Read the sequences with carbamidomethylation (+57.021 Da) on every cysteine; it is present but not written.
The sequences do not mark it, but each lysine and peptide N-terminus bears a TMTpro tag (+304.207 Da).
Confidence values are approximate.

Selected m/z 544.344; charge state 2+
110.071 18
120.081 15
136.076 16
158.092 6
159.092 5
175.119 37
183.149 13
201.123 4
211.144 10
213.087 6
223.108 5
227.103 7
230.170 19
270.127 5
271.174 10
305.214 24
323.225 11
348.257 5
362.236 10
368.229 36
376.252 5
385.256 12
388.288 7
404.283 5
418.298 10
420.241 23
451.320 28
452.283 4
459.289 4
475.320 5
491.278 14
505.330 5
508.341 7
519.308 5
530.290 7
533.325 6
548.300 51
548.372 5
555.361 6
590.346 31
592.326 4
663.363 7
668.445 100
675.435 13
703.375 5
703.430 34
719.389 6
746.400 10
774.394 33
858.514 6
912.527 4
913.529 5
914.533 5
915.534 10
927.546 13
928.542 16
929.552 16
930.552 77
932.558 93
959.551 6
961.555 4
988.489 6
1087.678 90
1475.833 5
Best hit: DLGLPIR (90%)
Intensity explained: 40%
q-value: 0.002
Protein: Protein-glucosylgalactosylhydroxylysine glucosidase (Pgghg, Q8BP56)
Protein positions: 457-463
Precursor neutral mass: 1086.673 Da
Explained peaks: y_1-NH3 = 158.092, y_1 = 175.119, y_2-NH3 = 271.174, intact tag = 305.214, y_3-NH3 = 368.229, y_3 = 385.256, b_1 = 420.241, a_2 = 505.330, b_2 = 533.325, y_5 = 555.361, b_3 = 590.346, y_6 = 668.445, a_4 = 675.435, b_4 = 703.430, precursor = 1087.678

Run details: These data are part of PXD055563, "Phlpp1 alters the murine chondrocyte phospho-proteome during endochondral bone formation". The sample material stems from Mus musculus. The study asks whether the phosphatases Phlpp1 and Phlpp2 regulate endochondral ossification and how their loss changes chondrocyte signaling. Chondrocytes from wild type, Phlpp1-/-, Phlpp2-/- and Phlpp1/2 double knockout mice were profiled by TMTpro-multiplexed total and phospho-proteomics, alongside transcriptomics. Sample details: material: chondrocytes; extract: total protein (unenriched); fraction: 08. Cleavage enzyme: trypsin. Spectrometer: Orbitrap Fusion Lumos.